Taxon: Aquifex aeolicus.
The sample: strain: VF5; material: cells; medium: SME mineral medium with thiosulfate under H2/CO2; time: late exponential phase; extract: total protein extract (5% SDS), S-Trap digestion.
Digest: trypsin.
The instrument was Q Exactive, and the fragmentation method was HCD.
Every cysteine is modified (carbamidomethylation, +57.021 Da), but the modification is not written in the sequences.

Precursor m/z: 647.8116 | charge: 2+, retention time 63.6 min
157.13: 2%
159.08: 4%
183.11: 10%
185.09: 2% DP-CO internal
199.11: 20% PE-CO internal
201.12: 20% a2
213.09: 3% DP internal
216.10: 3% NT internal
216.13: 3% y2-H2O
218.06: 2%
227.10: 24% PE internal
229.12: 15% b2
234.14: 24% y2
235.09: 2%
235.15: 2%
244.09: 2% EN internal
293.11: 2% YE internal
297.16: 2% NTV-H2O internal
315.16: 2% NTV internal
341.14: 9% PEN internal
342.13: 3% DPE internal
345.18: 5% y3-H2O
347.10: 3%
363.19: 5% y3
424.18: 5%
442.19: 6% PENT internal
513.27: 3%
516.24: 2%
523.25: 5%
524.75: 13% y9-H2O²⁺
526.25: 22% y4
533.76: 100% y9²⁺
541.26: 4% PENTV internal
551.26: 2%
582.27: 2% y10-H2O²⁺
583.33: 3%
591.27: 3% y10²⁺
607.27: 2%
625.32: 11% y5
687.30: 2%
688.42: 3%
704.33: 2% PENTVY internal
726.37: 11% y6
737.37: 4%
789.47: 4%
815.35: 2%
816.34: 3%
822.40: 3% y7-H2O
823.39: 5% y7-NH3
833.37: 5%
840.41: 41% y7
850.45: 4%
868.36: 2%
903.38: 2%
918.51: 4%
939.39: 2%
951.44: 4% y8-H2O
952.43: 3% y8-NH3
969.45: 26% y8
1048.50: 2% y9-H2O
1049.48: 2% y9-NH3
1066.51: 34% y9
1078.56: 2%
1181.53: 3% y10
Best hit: LDPENTVYESK
Confidence: very high
Other candidates: none
Modifications: none; Matched intensity: 84%; Backbone bonds with an ion: 9 of 10; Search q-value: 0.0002; Protein match: Chaperone protein DnaK (dnaK, O67118); Protein positions: 64-74; Neutral mass: 1293.609 Da; Order taken from the database: S10-K11